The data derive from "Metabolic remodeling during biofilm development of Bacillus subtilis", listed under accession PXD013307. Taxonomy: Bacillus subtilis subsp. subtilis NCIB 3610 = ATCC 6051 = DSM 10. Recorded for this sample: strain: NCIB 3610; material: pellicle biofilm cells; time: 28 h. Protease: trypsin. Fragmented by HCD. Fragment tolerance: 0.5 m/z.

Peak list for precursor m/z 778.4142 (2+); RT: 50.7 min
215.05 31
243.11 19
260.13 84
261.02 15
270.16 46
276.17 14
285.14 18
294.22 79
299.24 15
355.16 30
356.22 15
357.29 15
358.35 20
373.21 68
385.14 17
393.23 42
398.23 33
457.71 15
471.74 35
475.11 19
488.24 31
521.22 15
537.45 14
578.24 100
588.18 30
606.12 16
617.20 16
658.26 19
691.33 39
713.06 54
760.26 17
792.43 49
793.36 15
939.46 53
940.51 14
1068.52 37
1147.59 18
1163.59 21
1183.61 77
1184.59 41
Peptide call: MKLDEFTIGQVFK
P(correct): 99%
PTMs: none | Chemical formula: C72H114N16O20S | Error: +1.4 ppm | Backbone bonds with an ion: 11 of 12 | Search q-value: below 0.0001 | Species: Bacillus subtilis | Measured neutral mass: 1554.814 Da
Ions assigned: 294.22 (y(2)+); 393.23 (y(3)+); 521.22 (y(4)+); 578.24 (y(5)+); 691.33 (y(6)+); 792.43 (y(7)+); 939.46 (y(8)+); 1068.52 (y(9)+); 1183.61 (y(10)+); 713.06 (y(12)++); 260.13 (b(2)+); 373.21 (b(3)+); 488.24 (b(4)+); 617.20 (b(5)+); 1163.59 (b(10)+); 276.17 (y(2)-H2O+); 243.11 (b(2)-NH3+); 355.16 (b(3)-H2O+); 793.36 (y(7)+ 13C); 940.51 (y(8)+ 13C); 1184.59 (y(10)+ 13C)